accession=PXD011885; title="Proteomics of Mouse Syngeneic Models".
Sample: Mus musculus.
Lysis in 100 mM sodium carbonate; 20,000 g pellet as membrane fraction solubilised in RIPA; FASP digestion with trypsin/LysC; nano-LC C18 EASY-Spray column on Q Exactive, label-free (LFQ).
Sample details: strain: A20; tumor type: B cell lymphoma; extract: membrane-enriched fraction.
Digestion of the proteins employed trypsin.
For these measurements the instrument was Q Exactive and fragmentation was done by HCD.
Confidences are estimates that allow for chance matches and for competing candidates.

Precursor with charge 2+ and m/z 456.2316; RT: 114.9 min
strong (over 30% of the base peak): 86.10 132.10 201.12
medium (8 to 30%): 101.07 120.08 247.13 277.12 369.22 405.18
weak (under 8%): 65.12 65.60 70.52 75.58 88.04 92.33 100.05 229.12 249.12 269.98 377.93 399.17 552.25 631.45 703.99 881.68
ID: FEQFLDI [near certain]
Molecular formula: C44H62N8O13
Explained intensity: 71%
Bond coverage: 5 of 6
Source protein: Protein kinase C delta type (Prkcd, P28867)
Position in protein: 668-674
Neutral mass: 910.449 Da
Order not fixed by the main ion series: F1-E2
Annotation:
- 86.10: Imm-L/I
- 132.10: y1
- 120.08: Imm-F
- 405.18: b3
- 101.07: Imm-Q
- 247.13: y2
- 277.12: b2
- 88.04: Imm-D
- 229.12: y2-H2O
- 249.12: a2
- 552.25: b4